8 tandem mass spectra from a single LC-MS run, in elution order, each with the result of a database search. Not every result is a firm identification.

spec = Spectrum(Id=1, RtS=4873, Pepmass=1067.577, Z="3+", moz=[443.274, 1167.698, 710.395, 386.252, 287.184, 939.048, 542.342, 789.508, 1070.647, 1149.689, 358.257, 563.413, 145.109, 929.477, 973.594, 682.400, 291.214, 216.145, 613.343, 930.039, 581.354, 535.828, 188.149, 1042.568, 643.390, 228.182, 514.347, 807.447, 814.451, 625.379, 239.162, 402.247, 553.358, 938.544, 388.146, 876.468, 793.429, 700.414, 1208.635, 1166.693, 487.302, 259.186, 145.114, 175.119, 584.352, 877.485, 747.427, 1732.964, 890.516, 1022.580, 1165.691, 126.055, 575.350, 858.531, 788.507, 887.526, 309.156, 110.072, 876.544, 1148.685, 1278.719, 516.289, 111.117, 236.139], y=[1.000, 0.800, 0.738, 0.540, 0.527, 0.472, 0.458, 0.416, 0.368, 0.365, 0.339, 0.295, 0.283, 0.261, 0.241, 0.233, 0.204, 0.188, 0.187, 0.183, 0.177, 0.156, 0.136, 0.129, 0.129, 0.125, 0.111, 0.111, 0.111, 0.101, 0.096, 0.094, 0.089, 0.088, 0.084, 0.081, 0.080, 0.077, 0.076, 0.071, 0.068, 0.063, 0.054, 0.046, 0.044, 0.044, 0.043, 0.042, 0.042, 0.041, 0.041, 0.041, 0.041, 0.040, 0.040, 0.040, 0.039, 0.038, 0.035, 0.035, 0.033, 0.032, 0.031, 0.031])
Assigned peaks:
intact tag: 145.109
a1+: 188.149
b1+: 216.145
a2+: 259.186
b2+: 287.184
y1+: 291.214
internal PPN: 309.156
a3+: 358.257
b3+: 386.252
internal TGND: 388.146
internal K(+144.10)E: 402.247
b4+: 443.274
y6++: 487.302
a5+: 514.347
internal NK(+144.10)E: 516.289
y7++: 535.828
b5+: 542.342
y2+: 563.413
y8-H2O++: 575.350
internal PPNK(+144.10): 581.354
y8++: 584.352
internal PNK(+144.10)E: 613.343
b6-H2O+: 625.379
b6+: 643.390
b7-H2O+: 682.400
b7+: 700.414
internal PPNK(+144.10)E: 710.395
y4+: 789.508
internal PPNK(+144.10)EP: 807.447
b8+: 814.451
y5-H2O+: 858.531
y5+: 876.544
y12++: 890.516
b9+: 929.477
y13-H2O++: 930.039
y13++: 939.048
y6+: 973.594
b10+: 1042.568
y7+: 1070.647
y8-H2O+: 1149.689
y8+: 1167.698
y9-H2O+: 1278.719
Top candidate: (+144.10)-AAVGVTGNDITT(+79.97)PPNK(+144.10)EPPPSPEK(+144.10)K(+144.10) (0.85) or (+144.10)-AAVGVTGNDIT(+79.97)TPPNK(+144.10)EPPPSPEK(+144.10)K(+144.10) (0.15)
Positional isomers that this scan does not fully resolve.
Molecular formula: C127[13C]12H231N34[15N]4O45P; Explained intensity: 89%; Organism: Mus musculus

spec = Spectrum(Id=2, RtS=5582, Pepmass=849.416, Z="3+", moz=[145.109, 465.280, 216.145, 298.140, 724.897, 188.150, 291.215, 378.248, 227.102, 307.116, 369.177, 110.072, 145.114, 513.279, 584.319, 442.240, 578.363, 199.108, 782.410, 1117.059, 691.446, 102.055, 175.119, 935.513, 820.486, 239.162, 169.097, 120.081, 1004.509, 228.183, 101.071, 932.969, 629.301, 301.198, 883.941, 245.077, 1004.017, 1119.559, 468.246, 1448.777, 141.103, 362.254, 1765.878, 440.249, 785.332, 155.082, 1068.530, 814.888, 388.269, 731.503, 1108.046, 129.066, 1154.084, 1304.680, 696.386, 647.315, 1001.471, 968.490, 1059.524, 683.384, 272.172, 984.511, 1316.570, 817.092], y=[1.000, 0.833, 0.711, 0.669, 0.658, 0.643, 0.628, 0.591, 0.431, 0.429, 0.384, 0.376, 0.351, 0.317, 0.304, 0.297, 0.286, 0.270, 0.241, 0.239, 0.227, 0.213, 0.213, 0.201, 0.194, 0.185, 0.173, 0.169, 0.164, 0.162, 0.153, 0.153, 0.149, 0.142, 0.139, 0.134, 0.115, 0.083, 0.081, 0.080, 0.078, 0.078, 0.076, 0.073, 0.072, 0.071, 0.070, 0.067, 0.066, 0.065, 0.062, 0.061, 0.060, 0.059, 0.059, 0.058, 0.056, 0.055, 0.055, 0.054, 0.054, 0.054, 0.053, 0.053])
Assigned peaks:
imm(E): 102.055
intact tag: 145.109
a1+: 188.150
internal PE-CO: 199.108
b1+: 216.145
internal PE: 227.102
internal DE: 245.077
y1+: 291.215
internal PEA: 298.140
internal PEAA: 369.177
y2+: 378.248
b3+: 442.240
y3+: 465.280
internal PEAAV: 468.246
b4+: 513.279
y4+: 578.363
b5+: 584.319
b6+: 683.384
y5+: 691.446
y10-H3PO4++: 696.386
y11-H3PO4++: 724.897
y12-H3PO4++: 782.410
b14-H3PO4++: 814.888
y6+: 820.486
y15-H3PO4++: 932.969
y7+: 935.513
y16-H3PO4++: 968.490
y17-H3PO4++: 1004.017
y18-H3PO4++: 1068.530
y19-H3PO4++: 1117.059
y9-H3PO4+: 1119.559
y11-H3PO4+: 1448.777
y14-H3PO4+: 1765.878
Top candidate: (+144.10)-APEAAVSDDGK(+144.10)S(+79.97)DDELLSSK(+144.10) (0.99)
Molecular formula: C95[13C]9H173N25[15N]3O43P; Explained intensity: 72%; Organism: Mus musculus

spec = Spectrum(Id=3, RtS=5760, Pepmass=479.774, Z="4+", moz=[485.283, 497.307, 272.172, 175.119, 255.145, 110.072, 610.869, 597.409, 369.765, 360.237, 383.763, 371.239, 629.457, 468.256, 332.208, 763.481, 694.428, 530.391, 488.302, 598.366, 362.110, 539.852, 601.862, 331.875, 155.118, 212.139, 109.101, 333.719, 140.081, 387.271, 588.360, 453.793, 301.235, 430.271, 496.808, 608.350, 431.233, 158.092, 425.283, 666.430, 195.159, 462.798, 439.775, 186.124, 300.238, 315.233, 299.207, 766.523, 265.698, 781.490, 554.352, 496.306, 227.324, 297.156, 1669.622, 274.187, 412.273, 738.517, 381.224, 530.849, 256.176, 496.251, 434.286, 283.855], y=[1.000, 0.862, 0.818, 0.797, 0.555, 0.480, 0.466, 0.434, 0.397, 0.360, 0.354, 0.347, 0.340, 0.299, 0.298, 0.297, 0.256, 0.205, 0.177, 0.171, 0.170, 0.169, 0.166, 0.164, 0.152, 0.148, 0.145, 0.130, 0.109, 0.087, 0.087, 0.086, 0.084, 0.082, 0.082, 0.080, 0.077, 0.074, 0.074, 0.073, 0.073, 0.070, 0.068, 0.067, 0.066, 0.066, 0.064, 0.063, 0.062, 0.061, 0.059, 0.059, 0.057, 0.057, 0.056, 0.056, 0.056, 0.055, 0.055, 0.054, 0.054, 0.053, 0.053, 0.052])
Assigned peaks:
imm(H): 110.072
y1-NH3+: 158.092
y1+: 175.119
y3++: 186.124
y2-NH3+: 255.145
b4+++: 256.176
b2++: 265.698
y2+: 272.172
b3++: 315.233
y3+: 371.239
b4++: 383.763
b5-H2O++: 425.283
b5++: 434.286
b6-H2O++: 453.793
b6++: 462.798
y4-NH3+: 468.256
y4+: 485.283
b7-H3PO4++: 497.307
b2+: 530.391
y5+: 598.366
b9-H3PO4++: 610.869
b3+: 629.457
b4+: 766.523
Top candidate: (+144.10)-K(+144.10)LVHTGS(+79.97)LNINVPR (0.70) or (+144.10)-K(+144.10)LVHT(+79.97)GSLNINVPR (0.30)
Positional isomers that this scan does not fully resolve.
Organism: Mus musculus

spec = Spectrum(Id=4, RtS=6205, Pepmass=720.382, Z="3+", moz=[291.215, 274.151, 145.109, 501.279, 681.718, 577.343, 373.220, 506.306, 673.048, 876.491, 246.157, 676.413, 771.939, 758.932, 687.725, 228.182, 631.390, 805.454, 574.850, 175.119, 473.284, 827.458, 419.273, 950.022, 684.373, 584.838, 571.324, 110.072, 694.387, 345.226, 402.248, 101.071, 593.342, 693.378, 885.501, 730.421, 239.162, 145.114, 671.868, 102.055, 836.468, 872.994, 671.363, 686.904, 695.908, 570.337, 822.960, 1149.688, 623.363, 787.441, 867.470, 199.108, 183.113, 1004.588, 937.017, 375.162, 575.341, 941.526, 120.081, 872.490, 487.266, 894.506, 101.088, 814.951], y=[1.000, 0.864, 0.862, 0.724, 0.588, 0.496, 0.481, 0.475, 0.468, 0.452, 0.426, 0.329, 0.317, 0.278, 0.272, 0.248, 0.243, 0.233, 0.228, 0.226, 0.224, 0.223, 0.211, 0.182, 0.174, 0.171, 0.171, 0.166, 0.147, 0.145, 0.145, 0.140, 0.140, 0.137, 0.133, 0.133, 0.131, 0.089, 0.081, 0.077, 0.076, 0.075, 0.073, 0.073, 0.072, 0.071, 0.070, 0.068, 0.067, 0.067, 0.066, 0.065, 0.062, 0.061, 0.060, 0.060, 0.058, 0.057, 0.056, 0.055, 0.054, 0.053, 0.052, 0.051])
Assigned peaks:
imm(Q): 101.071
imm(E): 102.055
intact tag: 145.109
a1+: 246.157
b1+: 274.151
y1+: 291.215
a2+: 345.226
b2+: 373.220
y2-NH3+: 402.248
y2+: 419.273
a3+: 473.284
b3+: 501.279
y3+: 506.306
y8++: 574.850
y4+: 577.343
b8-H3PO4++: 593.342
y9++: 631.390
y5+: 676.413
y10-H2O++: 686.904
p-H3PO4+++: 687.725
b10-H3PO4++: 693.378
y10++: 695.908
y11-H3PO4++: 730.421
y6-H2O+: 787.441
y6+: 805.454
y7+: 876.491
y14-H3PO4++: 894.506
Top candidate: (+144.10)-EVQTS(+79.97)ELK(+144.10)AEVASQK(+144.10) (0.95) or (+144.10)-EVQT(+79.97)SELK(+144.10)AEVASQK(+144.10) (0.05)
Positional isomers that this scan does not fully resolve.
Molecular formula: C81[13C]9H156N22[15N]3O33P; Explained intensity: 63%; Organism: Mus musculus

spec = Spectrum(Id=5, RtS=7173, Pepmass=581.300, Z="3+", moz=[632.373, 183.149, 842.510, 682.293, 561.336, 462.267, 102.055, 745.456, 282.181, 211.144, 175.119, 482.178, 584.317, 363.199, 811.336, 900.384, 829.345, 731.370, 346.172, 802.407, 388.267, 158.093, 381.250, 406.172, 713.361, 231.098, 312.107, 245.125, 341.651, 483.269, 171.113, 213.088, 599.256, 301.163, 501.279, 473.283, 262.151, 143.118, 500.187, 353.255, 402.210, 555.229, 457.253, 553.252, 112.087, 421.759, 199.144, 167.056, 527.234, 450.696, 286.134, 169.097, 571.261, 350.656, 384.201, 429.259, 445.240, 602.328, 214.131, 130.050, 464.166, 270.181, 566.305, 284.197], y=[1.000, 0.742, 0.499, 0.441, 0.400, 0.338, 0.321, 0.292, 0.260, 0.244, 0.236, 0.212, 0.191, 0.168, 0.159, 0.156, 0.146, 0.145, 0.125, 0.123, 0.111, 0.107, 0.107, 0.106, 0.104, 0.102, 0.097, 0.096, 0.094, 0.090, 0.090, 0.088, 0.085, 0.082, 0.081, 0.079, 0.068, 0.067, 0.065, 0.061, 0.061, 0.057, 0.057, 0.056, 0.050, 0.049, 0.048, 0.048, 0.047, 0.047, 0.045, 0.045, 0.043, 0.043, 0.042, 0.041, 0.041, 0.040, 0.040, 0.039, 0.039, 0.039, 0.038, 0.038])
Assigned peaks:
imm(E): 102.055
imm(R-NH3): 112.087
internal AV-CO: 143.118
y1-NH3+: 158.093
internal AP: 169.097
internal AV: 171.113
y1+: 175.119
internal PI-CO: 183.149
internal VV: 199.144
internal PI: 211.144
internal TE-H2O: 213.088
internal TE: 231.098
y2-NH3+: 245.125
y2+: 262.151
internal AVV: 270.181
internal API: 282.181
internal IAV: 284.197
b2-H3PO4+: 301.163
b1+: 312.107
y3-NH3+: 346.172
y3+: 363.199
internal PIAV: 381.250
b3-H3PO4+: 402.210
y8++: 421.759
y4-NH3+: 445.240
y4+: 462.267
b3-H2O+: 482.178
b3+: 500.187
b4-H3PO4+: 501.279
y5+: 561.336
a4+: 571.261
b4+: 599.256
b5-H3PO4+: 602.328
y6+: 632.373
b5-H2O+: 682.293
b6-H3PO4+: 731.370
y7+: 745.456
b7-H3PO4+: 802.407
b6-H2O+: 811.336
b6+: 829.345
y8+: 842.510
b7+: 900.384
Top candidate: (+144.10)-S(+79.97)STVTEAPIAVVTSR (0.90) or (+144.10)-SS(+79.97)TVTEAPIAVVTSR (0.10)
Positional isomers that this scan does not fully resolve.
Molecular formula: C68[13C]3H125N19[15N]O28P; Explained intensity: 84%; Organism: Mus musculus

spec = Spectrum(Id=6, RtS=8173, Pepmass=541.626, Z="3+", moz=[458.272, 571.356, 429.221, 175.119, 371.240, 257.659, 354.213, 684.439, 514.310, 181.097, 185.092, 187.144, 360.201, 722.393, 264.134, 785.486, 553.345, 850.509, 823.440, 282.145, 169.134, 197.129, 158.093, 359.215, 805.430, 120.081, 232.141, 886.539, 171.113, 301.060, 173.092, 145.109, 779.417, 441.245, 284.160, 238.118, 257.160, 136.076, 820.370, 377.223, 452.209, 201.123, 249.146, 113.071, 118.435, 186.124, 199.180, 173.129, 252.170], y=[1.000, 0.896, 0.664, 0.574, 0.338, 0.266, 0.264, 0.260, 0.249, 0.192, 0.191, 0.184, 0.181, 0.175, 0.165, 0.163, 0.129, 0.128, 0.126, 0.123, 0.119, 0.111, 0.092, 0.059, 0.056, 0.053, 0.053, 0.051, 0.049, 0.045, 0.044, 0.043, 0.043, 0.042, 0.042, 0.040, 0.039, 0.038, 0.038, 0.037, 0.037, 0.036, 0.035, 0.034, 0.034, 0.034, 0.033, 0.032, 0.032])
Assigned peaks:
intact tag: 145.109
y1-NH3+: 158.093
internal PV-CO: 169.134
internal LS-CO: 173.129
y1+: 175.119
internal SP: 185.092
y3++: 186.124
internal PV: 197.129
internal LS: 201.123
b1+: 232.141
y2-NH3+: 257.160
internal SPV: 284.160
y3-NH3+: 354.213
b2+: 360.201
y3+: 371.240
b3-H3PO4+: 429.221
y4-NH3+: 441.245
y4+: 458.272
y5-H2O+: 553.345
y5+: 571.356
y6+: 684.439
y7+: 785.486
b6-H2O+: 820.370
y8+: 886.539
Top candidate: (+144.10)-SQS(+79.97)LPTTLLSPVR (0.98)
Molecular formula: C65[13C]3H120N18[15N]O24P; Explained intensity: 70%; Organism: Mus musculus

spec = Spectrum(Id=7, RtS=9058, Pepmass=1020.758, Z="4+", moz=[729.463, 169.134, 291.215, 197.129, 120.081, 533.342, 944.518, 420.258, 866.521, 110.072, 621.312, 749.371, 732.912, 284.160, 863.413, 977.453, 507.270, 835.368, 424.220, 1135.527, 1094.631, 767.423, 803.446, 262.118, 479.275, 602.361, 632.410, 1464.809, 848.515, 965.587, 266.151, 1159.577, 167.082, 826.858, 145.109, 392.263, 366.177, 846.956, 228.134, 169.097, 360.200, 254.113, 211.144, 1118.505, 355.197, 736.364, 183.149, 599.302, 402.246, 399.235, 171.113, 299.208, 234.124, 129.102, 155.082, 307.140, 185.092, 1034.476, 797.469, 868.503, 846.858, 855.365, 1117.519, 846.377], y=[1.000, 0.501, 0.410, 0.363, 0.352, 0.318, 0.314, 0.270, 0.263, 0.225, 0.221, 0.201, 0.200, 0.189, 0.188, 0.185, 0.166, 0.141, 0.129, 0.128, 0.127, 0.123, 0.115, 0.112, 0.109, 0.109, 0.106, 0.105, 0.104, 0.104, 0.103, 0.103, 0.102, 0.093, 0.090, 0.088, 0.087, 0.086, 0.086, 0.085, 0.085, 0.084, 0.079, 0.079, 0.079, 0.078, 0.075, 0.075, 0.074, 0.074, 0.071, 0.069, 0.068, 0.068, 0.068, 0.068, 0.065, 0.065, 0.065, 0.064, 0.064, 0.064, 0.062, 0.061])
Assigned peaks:
imm(H): 110.072
imm(F): 120.081
intact tag: 145.109
internal PS-H2O: 167.082
internal VP-CO: 169.134
internal GL: 171.113
internal PS: 185.092
internal VP: 197.129
internal GLG: 228.134
internal FN-CO: 234.124
internal FN: 262.118
internal PVS-H2O: 266.151
internal PVS: 284.160
y1+: 291.215
internal PVSA: 355.197
b3+: 360.200
internal EVH: 366.177
y2-H2O+: 402.246
y2+: 420.258
a4+: 479.275
b4+: 507.270
y3+: 533.342
internal PSSVEV: 599.302
b5+: 621.312
y4+: 632.410
y5+: 729.463
y12++: 732.912
b6+: 749.371
y13-H3PO4++: 767.423
b7-NH3+: 846.377
y6-H2O+: 848.515
b7+: 863.413
y6+: 866.521
y17-H3PO4++: 944.518
y7+: 965.587
b8+: 977.453
b9+: 1034.476
y8+: 1094.631
b10-H2O+: 1117.519
b10-NH3+: 1118.505
b10+: 1135.527
y12+: 1464.809
Top candidate: (+144.10)-GTGFNQNNGTGSENFGLGVVPVSAS(+79.97)PSSVEVHPVLEK(+144.10) (0.95)
Molecular formula: C169[13C]6H276N47[15N]2O61P; Explained intensity: 80%; Organism: Mus musculus

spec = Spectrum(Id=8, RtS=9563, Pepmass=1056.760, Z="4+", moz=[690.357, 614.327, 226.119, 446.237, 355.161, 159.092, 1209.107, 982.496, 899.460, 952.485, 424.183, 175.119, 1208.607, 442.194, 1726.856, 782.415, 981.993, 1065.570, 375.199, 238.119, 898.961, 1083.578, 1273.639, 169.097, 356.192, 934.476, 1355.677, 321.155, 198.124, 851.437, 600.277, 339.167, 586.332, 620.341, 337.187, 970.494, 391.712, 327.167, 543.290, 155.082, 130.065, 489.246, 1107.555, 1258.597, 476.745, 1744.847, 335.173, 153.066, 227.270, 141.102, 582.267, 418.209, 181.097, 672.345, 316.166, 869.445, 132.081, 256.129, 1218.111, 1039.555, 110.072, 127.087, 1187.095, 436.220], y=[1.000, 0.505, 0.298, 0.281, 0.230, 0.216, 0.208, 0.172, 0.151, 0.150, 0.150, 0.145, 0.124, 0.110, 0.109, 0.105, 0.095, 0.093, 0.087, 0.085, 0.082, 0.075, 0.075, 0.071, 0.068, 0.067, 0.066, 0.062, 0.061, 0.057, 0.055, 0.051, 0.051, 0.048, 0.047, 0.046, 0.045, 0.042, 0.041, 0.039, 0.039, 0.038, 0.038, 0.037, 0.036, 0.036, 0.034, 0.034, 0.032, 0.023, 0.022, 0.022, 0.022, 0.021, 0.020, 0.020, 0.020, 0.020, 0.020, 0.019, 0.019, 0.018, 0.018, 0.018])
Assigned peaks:
internal PG-CO: 127.087
internal AP-CO: 141.102
internal PG: 155.082
imm(W): 159.092
internal AP: 169.097
y1+: 175.119
internal PQ-CO: 198.124
internal PQ: 226.119
internal PAS-H2O: 238.119
internal PAS: 256.129
internal PAF: 316.166
internal APAS: 327.167
internal APAP: 337.187
internal PQE: 355.161
b2+: 375.199
internal PQES: 442.194
b3+: 446.237
b4+: 543.290
a5+: 586.332
b5+: 614.327
y6-H2O+: 672.345
y6+: 690.357
b7+: 782.415
b8-H2O+: 851.437
b8+: 869.445
y16++: 898.961
y16++ iso1: 899.460
b9-H2O+: 952.485
b9+: 970.494
y18-H3PO4++: 981.993
y18-H3PO4++ iso1: 982.496
b10-H2O+: 1065.570
b10+: 1083.578
y23-H3PO4++: 1208.607
y23-H3PO4++ iso1: 1209.107
y12+: 1355.677
Top candidate: (+144.10)-TEAPAPASTIPQESWPGPTTPS(+79.97)PTSRPPWAVDPAFAER (0.85)
Molecular formula: C184[13C]3H280N48[15N]O61P; Explained intensity: 80%; Organism: Mus musculus

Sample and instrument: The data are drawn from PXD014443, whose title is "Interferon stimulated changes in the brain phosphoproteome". The sample was obtained from Mus musculus. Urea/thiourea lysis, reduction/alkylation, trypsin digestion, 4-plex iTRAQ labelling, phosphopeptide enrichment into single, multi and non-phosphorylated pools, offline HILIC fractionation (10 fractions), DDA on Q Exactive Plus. Experimental condition: material: primary astrocytes; extract: singly phosphorylated peptides; fraction: 2. Enzyme used for proteolysis: trypsin.